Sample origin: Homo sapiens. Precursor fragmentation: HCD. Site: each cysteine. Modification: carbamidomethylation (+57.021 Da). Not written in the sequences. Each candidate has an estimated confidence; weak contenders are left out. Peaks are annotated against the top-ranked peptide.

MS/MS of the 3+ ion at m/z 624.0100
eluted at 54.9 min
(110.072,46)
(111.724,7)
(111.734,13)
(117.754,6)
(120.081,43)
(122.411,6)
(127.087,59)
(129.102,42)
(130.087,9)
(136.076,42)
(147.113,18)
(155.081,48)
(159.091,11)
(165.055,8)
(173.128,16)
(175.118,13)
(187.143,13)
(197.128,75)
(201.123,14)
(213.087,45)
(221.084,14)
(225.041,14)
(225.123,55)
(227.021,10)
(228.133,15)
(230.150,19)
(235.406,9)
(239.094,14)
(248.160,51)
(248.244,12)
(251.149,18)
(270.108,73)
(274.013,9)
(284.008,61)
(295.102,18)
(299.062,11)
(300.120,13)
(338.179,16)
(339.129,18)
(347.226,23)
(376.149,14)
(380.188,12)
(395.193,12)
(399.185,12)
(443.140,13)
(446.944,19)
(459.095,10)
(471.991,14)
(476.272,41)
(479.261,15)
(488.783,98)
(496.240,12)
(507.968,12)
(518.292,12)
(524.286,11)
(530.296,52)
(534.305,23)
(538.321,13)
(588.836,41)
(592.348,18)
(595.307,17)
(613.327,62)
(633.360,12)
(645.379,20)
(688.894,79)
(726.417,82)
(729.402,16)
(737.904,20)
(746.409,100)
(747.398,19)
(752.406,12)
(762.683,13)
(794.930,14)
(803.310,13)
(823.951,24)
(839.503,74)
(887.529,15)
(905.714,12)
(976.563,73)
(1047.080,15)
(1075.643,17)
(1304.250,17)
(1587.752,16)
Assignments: y13^2 746.409; y8^2 488.783; y6 726.417; y12^2 688.894; a2 197.128; y7 839.503; int GPD 270.108; y8 976.563; y5 613.327; int GP-28 127.087; b2 225.123; y14^3 530.296; y2 248.160; int GP 155.081; immonium H 110.072; int PD 213.087; y1-18 129.102; y10^2 588.836; y4 476.272; y3 347.226; y13-17^2 737.904; y11^2 645.379; y2-18 230.150; y1 147.113; int HL 251.149; y9 1075.643; int SL-28 173.128; int TVH 338.179; int IHEV 479.261; y14^2 794.930; int SL 201.123; int PDS 300.120; y9^2 538.321; y1-17 130.087
Best match: (pyro)-QLGPDSLTVHLIHEVTK
Estimated confidence: fairly high
Modifications: cyclisation to pyroglutamate on the N-terminus; Chemical formula: C84H136N22O26; Mass error: +4.6 ppm; Protein: Neutral alpha-glucosidase AB (GANAB, Q14697); Residues: 68-84; Protein's organism: Homo sapiens; Measured neutral mass: 1869.008 Da; Order not shown by the fragments: Q1-L2